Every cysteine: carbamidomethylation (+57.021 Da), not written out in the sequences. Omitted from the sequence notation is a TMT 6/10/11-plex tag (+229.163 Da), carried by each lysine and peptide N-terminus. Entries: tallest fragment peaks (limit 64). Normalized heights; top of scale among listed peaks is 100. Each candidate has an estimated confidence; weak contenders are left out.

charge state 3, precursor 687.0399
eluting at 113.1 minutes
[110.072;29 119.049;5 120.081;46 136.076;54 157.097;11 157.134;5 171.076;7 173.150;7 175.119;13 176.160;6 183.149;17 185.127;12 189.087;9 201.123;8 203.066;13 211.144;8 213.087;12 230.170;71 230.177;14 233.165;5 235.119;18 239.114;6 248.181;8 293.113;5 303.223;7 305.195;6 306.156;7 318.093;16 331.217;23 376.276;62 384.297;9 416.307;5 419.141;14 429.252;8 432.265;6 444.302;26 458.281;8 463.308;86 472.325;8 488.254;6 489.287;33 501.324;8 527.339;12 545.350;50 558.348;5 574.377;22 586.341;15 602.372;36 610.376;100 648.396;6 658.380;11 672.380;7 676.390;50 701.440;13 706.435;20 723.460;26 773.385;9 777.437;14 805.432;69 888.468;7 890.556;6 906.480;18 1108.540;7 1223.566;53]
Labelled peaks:
376.276 → y1 +K
463.308 → y2 +S
610.376 → y3 +F
723.460 → y4 +L
331.217 → b1 +T
444.302 → b2 +I
545.350 → b3 +T
676.390 → b4 +M
805.432 → b5 +E
906.480 → b6 +T
1108.540 → b8 +SD
1223.566 → b9 +D
706.435 → y4-NH3
527.339 → b3-H2O
658.380 → b4-H2O
888.468 → b6-H2O
303.223 → a1
416.307 → a2
648.396 → a4
777.437 → a5
171.076 → int. TS-H2O
189.087 → int. TS
203.066 → int. SD
318.093 → int. SDD
419.141 → int. TSDD
120.081 → imm F
230.170 → whole tag
Proposed sequence: TITMETSDDLLFSK, confident
Modified residues: only the fixed ones | Elemental formula: C85[13C]8H153N17[15N]2O30S | Theoretical neutral mass: 2058.0961 Da | Precursor mass error: +0.9 ppm | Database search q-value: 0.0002 | Precursor neutral mass: 2058.098 Da

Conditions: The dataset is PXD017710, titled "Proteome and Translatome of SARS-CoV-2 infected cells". The origin of the sample is Homo sapiens. Experimental condition: run type: fraction series; material: cells; fraction: 4. Proteolysis: trypsin. Fragmentation was carried out by HCD, with Q Exactive HF as the instrument.